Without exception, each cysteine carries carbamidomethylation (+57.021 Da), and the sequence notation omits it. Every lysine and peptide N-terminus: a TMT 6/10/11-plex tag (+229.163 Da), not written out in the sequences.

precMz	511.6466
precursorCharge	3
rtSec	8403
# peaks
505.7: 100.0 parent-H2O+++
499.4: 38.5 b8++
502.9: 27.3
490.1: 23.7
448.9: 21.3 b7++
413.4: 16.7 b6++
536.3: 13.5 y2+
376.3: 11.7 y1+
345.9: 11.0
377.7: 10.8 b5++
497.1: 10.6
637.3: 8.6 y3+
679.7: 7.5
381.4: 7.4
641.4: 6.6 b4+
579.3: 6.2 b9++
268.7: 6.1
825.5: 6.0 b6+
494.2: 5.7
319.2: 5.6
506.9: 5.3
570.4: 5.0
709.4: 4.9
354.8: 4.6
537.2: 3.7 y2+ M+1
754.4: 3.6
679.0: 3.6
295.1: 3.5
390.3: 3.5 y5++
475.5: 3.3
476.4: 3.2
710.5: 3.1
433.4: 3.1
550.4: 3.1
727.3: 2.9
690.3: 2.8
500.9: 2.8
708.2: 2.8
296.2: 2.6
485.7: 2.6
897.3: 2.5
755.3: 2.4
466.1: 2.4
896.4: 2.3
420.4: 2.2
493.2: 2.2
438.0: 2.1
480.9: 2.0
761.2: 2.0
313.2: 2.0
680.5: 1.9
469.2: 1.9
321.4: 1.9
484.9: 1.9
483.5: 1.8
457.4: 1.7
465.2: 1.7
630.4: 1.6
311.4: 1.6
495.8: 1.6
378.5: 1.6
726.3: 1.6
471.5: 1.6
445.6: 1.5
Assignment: LGQLLAATCK
Conf.: 0.99
Calculated monoisotopic mass: 1531.9162 Da
Share of listed intensity explained: 54%
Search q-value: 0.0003
From protein: Integrator complex subunit 8 (INTS8, Q75QN2)
Protein positions: 693-702
Organism: Homo sapiens
Precursor neutral mass: 1531.918 Da

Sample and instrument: The sample derives from Homo sapiens. Recorded for this sample: run type: fraction series; material: hiPSC-derived pancreatic endocrine cells and adult pancreatic islets (mixed in TMT pool); extract: basic pH reversed-phase peptide fraction. Digestion: trypsin. For these measurements the instrument was Orbitrap Fusion and fragmentation was done by CID. Expect fragment mass errors of up to 0.5 m/z.